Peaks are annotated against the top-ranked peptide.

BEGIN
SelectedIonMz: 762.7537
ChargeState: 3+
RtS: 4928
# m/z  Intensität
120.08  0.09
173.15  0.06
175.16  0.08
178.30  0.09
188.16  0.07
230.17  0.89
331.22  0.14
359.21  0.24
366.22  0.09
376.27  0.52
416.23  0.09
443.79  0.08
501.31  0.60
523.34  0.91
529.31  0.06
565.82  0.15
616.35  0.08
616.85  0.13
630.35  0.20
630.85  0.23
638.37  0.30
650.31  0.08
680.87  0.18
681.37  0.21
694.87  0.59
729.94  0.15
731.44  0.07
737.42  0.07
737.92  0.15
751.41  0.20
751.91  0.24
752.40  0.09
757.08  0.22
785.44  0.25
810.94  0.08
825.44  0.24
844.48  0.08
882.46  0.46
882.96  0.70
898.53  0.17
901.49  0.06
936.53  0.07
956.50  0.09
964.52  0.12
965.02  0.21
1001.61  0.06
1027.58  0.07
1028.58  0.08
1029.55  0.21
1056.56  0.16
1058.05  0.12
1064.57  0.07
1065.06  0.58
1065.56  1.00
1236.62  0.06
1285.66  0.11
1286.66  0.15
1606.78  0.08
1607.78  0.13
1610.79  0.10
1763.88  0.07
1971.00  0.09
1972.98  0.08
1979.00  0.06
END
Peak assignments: 120.08 F immonium, 230.17 intact tag, 331.22 a1, 359.21 b1, 376.27 y1, 416.23 b2, 443.79 b4^2+, 501.31 b5^2+, 523.34 y2, 529.31 b3, 565.82 b6^2+, 630.35 b7^2+, 630.85 b7^2+ 13C, 638.37 y3, 694.87 b8^2+, 751.41 b9^2+, 751.91 b9^2+ 13C, 757.08 p-NH3^3+, 785.44 y4, 882.46 b11^2+, 882.96 b11^2+ 13C, 898.53 y5, 964.52 y12^2+, 965.02 y12^2+ 13C, 1001.61 b5, 1027.58 y6, 1028.58 y6 13C, 1285.66 y8, 1286.66 y8 13C
Suggested sequence: [TMT6plex]-EGLK[TMT6plex]DEEELFDFK[TMT6plex]
ID confidence: 99%
Modifications: a TMT 6/10/11-plex tag on the N-terminus, a TMT 6/10/11-plex tag on K4 and a TMT 6/10/11-plex tag on K13 | Theoretical neutral mass: 2285.2400 Da | Share of listed intensity explained: 62% | Protein match: PHD finger protein 20-like protein 1 (Phf20l1, Q8CCJ9) | Residues: 76-88 | Taxon: Mus musculus | Precursor neutral mass: 2285.239 Da | Order not fixed by the main ion series: none

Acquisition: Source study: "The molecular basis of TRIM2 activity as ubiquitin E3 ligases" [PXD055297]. Species listed for the study: Homo sapiens and Mus musculus. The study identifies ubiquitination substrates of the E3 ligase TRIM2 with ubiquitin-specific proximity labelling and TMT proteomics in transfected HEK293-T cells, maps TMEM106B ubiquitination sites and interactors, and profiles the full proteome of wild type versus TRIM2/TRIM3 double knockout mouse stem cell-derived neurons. Sample details: method: TMT isobaric labelling, high pH reversed-phase fractionation, nanoLC-MS/MS DDA; fraction: fraction 10. The peptides come from proteins digested with trypsin. The technique used to fragment the peptides was HCD.